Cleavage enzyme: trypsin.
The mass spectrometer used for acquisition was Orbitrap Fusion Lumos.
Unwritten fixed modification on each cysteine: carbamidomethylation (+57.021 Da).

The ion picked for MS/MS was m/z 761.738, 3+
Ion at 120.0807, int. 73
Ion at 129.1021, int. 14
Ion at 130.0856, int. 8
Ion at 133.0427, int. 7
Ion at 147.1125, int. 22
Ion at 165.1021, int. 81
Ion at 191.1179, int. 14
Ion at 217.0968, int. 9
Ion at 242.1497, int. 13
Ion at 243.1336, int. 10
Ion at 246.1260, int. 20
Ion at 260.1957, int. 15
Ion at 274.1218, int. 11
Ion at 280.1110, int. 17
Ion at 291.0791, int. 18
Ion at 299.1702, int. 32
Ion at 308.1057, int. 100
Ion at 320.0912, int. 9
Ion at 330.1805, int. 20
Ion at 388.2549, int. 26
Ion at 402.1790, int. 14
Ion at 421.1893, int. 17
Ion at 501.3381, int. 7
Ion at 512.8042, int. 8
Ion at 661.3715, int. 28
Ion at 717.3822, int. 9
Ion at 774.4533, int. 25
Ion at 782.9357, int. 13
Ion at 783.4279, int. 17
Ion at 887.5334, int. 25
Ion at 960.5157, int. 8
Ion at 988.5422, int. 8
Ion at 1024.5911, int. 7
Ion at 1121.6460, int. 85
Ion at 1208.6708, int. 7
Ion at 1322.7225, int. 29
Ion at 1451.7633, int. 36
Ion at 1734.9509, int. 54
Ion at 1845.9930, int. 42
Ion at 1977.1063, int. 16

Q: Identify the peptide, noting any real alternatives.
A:
1. FCLQGLLENSPHLICIGALK (0.99)

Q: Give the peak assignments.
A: 120.0807 (imm(F)); 129.1021 (y1-H2O); 130.0856 (y1-NH3); 133.0427 (imm(C(cam))); 147.1125 (y1); 242.1497 (internal LQ); 243.1336 (internal LE); 246.1260 (internal CL-CO); 260.1957 (y2); 274.1218 (internal CL); 280.1110 (a2); 299.1702 (internal LQG); 308.1057 (b2); 388.2549 (y4); 402.1790 (internal CLQ); 421.1893 (b3); 501.3381 (y5); 512.8042 (y9++); 661.3715 (y6); 717.3822 (y13-H2O++); 774.4533 (y7); 887.5334 (y8); 988.5422 (y18++); 1024.5911 (y9); 1121.6460 (y10); 1208.6708 (y11); 1322.7225 (y12); 1451.7633 (y13); 1734.9509 (y16); 1845.9930 (y17-NH3)

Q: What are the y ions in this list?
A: y1, y2, y4, y5, y6, y7, y8, y9, y10, y11, y12, y13, y16 and y18.

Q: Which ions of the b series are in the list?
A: b2 and b3.

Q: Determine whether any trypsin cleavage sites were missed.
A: Missed cleavages: none.

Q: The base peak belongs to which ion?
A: m/z 308.1057 is due to b2, that is, the first 2 residues (FC), charge 1+.